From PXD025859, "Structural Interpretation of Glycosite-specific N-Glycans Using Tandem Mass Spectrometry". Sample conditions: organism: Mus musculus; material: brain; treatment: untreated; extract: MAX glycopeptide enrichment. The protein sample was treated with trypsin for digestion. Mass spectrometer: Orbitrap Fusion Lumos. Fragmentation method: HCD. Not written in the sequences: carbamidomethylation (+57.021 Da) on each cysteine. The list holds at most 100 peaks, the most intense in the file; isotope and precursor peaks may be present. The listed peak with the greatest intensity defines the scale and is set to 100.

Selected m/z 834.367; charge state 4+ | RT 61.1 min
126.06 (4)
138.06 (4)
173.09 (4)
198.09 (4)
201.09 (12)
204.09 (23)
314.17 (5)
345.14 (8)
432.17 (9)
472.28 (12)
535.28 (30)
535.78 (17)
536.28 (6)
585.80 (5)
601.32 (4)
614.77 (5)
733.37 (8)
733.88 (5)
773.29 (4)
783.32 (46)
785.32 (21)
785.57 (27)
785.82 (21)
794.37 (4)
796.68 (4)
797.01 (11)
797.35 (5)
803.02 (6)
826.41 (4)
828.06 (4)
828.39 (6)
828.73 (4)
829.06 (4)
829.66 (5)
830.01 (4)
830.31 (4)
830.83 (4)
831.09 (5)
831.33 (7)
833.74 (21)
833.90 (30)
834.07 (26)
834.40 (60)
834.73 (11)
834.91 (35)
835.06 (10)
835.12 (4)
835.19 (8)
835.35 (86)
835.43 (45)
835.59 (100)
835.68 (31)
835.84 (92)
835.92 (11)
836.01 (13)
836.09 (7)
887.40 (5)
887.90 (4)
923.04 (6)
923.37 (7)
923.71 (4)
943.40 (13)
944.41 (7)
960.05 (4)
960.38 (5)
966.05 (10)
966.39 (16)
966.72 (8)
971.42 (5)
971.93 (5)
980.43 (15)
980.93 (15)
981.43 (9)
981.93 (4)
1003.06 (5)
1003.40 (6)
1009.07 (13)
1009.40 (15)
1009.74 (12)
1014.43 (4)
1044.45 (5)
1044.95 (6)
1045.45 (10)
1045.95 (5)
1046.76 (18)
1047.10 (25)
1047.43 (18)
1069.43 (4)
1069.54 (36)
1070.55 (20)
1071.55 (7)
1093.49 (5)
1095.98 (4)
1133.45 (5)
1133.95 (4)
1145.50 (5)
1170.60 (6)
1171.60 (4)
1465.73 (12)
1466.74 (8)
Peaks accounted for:
* 472.28 = y4
* 601.32 = y5
* 1069.54 = y9
* 535.28 = y9^2
* 1170.60 = y10
* 585.80 = y10^2
* 794.37 = y13^2
* 887.40 = y15^2
* 980.43 = y17^2
* 345.14 = b4
* 432.17 = b5
* 773.29 = b8
* 830.31 = b9
* 943.40 = b10
* 1044.45 = b11
* 1145.50 = b12
* 971.42 = y17-H2O^2
* 198.09 = b3-H2O
* 535.78 = y9^2+i
* 536.28 = y9^2+2i
* 887.90 = y15^2+i
* 944.41 = b10+i
* 971.93 = y17-H2O^2+i
* 980.93 = y17^2+i
* 981.43 = y17^2+2i
* 981.93 = y17^2+3i
* 1070.55 = y9+i
* 1071.55 = y9+2i
* 1171.60 = y10+i
Likeliest peptide: GSAESPDEGITTTEGEGECEQTPEELEPVEK, 99%
Molecular formula: C135H212N34O62S
Calculated monoisotopic mass: 3333.4202 Da
Matched intensity: 20%
Bonds covered: 14 of 30
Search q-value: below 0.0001
From protein: Microtubule-associated protein 1B (Map1b, P14873)
Residues: 884-914
Species: Mus musculus
Neutral mass: 3333.439 Da